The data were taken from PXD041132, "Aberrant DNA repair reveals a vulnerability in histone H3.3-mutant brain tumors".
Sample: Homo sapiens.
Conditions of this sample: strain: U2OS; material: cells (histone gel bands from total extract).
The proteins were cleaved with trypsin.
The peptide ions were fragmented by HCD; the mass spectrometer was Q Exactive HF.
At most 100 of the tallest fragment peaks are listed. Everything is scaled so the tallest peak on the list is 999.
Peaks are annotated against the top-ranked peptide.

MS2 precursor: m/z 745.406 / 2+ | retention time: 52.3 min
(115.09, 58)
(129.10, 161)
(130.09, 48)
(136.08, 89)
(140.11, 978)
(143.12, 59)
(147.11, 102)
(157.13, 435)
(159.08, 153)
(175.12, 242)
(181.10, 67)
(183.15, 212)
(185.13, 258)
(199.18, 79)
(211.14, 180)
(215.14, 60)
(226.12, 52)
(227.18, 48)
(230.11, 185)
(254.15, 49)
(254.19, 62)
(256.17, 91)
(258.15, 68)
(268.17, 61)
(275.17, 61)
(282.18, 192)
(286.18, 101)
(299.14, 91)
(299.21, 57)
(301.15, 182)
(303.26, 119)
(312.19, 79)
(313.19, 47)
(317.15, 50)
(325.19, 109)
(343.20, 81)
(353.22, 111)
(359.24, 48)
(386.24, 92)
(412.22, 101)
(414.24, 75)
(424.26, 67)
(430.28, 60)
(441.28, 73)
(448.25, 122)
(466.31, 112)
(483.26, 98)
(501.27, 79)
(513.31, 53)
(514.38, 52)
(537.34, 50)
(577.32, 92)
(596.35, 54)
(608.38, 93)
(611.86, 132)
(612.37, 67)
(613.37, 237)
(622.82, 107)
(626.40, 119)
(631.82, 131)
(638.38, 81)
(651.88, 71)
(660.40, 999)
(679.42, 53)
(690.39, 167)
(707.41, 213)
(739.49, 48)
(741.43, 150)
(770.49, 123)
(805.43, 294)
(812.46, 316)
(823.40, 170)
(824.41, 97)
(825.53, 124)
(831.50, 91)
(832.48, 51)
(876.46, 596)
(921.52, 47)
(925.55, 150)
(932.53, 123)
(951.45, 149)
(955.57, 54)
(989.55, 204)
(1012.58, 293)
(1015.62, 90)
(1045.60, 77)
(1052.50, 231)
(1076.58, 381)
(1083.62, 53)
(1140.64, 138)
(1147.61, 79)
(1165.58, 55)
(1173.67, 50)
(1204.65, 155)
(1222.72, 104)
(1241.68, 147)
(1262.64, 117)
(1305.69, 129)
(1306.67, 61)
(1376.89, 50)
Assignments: 876.46 y7; 157.13 a2; 1076.58 y9; 812.46 y7-CH4SO; 805.43 y6; 1012.58 y9-CH4SO; 185.13 b2; 175.12 y1; 989.55 y8; 230.11 int TGA; 690.39 y5; 1204.65 y11; 741.43 y6-CH4SO; 925.55 y8-CH4SO; 1241.68 y12-CH4SO; 1140.64 y11-CH4SO; 1305.69 y12; 626.40 y5-CH4SO; 325.19 b4-H2O; 286.18 b3; 483.26 b6-H2O; 577.32 y4; 386.24 a5; 343.20 b4; 1147.61 y10; 501.27 b6; 414.24 b5; 268.17 b3-H2O; 430.28 y3; 596.35 b7-H2O; 513.31 y4-CH4SO; 1083.62 y10-CH4SO; 317.15 int TGAS; 359.24 y2
Likeliest peptide: AITGASLADIM(+15.99)AK(+56.03)R - probable
Modified residues: oxidation on M11 and propionylation on K13; Chemical formula: C63H112N18O21S; Theoretical neutral mass: 1488.7970 Da; Explained intensity: 40%; Bonds covered: 12 of 13; From protein: Large ribosomal subunit protein eL24 (RPL24, P83731); Residues whose order the peaks leave open: A1-I2